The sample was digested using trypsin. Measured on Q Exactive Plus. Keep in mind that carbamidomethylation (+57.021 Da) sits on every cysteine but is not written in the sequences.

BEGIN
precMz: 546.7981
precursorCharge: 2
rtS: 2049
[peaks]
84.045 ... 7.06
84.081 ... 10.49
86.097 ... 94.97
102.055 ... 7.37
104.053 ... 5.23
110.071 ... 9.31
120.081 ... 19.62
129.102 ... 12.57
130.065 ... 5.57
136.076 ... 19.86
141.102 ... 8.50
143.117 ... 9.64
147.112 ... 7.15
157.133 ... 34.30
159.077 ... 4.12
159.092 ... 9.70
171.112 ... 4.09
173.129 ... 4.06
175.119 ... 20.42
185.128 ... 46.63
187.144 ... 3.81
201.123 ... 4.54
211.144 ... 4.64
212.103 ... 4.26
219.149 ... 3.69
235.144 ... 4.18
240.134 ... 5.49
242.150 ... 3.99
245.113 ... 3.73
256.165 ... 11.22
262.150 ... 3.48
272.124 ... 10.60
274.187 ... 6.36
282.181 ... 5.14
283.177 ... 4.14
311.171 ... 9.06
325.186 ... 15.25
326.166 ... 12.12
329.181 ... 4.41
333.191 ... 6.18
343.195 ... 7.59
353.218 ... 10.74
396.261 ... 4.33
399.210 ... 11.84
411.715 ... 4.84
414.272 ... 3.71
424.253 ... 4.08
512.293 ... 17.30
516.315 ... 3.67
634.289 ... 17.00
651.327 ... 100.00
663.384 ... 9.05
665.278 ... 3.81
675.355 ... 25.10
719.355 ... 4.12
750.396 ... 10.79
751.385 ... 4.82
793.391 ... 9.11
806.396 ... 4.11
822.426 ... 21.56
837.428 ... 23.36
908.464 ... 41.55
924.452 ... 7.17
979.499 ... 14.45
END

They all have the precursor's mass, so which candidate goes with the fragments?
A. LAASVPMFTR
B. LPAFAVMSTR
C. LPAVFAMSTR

(A)
Looking at matched b and y ions, we get 10 for A, 4 for B and 4 for C.

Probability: 99%
Ions assigned:
ion	m/z
imm(L/I)	86.097
imm(M)	104.053
imm(F)	120.081
a2	157.133
int AS	159.077
y1	175.119
b2	185.128
b3	256.165
b4-H2O	325.186
y5²⁺	326.166
int AASV	329.181
b4	343.195
b5-H2O	424.253
y5	651.327
y6	750.396
y7	837.428
y8	908.464
y9	979.499